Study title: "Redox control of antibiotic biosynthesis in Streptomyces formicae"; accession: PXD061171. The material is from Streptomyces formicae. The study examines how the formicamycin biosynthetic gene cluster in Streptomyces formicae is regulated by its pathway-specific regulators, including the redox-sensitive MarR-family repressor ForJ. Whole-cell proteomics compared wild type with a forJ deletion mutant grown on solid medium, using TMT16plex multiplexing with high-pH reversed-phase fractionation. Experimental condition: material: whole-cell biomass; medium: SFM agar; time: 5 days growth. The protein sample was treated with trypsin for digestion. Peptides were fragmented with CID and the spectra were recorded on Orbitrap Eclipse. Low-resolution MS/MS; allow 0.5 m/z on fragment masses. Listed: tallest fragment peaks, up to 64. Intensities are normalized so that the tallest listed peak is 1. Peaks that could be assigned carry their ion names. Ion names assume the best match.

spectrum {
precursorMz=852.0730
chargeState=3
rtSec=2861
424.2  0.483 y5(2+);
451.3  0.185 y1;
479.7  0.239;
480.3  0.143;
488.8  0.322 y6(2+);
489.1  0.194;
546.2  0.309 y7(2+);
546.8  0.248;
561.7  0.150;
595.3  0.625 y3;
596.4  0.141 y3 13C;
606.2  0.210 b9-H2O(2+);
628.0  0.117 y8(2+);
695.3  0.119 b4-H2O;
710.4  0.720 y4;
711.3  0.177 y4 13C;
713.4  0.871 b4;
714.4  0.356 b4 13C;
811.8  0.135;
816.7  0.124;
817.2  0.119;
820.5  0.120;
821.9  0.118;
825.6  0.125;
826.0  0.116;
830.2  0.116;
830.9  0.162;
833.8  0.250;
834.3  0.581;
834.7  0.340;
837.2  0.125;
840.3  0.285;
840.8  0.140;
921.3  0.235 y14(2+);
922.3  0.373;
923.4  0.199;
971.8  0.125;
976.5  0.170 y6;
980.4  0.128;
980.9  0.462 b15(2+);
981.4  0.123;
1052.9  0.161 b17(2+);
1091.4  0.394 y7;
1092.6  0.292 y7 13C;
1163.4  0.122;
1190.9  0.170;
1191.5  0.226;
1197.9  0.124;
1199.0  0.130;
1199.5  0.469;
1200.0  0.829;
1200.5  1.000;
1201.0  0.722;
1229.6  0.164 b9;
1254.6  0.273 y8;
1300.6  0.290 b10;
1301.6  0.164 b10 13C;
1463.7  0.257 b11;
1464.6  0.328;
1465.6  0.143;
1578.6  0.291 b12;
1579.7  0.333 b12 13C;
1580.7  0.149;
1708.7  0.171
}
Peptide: (tmtpro)-SGTYPC(cam)STAAYN(deam)EHDGSK(tmtpro)
P(correct): 0.99
Could also be: none in contention
Modified residues: a TMTpro tag on the N-terminus, carbamidomethylation on C6, deamidation on N12 and a TMTpro tag on K18; Explained intensity: 46%; Bonds covered: 9 of 17; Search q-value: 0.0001; Order taken from the database: S1-Y4, P5-A9, G16-S17